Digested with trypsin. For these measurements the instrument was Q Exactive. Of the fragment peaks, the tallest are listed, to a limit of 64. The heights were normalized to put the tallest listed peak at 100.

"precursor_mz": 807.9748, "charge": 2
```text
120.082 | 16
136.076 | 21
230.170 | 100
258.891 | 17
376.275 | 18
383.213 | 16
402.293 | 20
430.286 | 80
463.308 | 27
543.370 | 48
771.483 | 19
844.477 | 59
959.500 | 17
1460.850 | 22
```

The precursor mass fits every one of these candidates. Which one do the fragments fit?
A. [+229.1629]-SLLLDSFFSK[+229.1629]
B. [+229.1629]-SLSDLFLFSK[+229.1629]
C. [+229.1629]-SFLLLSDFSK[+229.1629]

A fits best. The number of matched b and y ions is 7 for A, 3 for B and 2 for C.

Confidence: 0.99
Peak labels:
- 376.275: y1 +K[+229.1629]
- 463.308: y2 +S
- 844.477: y5 +SFF
- 959.500: y6 +D
- 430.286: b2 +[+229.1629]-SL
- 543.370: b3 +L
- 771.483: b5 +LD
- 402.293: a2
- 120.082: immonium F
- 230.170: intact tag